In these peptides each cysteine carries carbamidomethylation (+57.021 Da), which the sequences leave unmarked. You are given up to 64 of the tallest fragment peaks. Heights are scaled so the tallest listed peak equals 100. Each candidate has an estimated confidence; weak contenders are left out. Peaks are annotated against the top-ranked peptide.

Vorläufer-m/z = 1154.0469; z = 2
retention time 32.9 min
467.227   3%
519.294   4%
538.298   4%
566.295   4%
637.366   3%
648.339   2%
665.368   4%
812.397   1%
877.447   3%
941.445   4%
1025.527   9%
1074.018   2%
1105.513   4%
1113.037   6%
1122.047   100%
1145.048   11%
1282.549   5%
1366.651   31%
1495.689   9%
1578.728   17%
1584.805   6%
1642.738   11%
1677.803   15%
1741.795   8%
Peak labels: 467.227 (b5), 519.294 (y5), 538.298 (a6), 566.295 (b6), 637.366 (a7), 648.339 (y6), 665.368 (b7), 812.397 (b8), 877.447 (b9-CH4SO), 941.445 (b9), 1025.527 (y9), 1105.513 (y20^2), 1122.047 (prec-CH4SO^2), 1145.048 (prec-H2O^2), 1282.549 (b12), 1366.651 (y12), 1495.689 (y13), 1578.728 (y14-CH4SO), 1642.738 (y14), 1677.803 (y15-CH4SO), 1741.795 (y15)
Possible identities:
* PPTGNVVM(ox)EPEDTLYEGSISR (90%)
Chemical formula: C98H155N25O37S | Theoretical neutral mass: 2306.0736 Da | Error: +2.4 ppm | Cleavages seen: 9 of 20 | Protein: Uncharacterized protein At2g34460, chloroplastic (At2g34460, Q8H124) | Protein positions: 216-236 | Taxon: Arabidopsis thaliana | Measured neutral mass: 2306.079 Da

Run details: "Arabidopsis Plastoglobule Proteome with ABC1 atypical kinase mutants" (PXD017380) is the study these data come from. The sample derives from Arabidopsis thaliana. The sample: strain: Col-0; time: 2.5 weeks growth; medium: soil, 16 hour photoperiod. The proteins underwent trypsin digestion. The instrument was Q Exactive.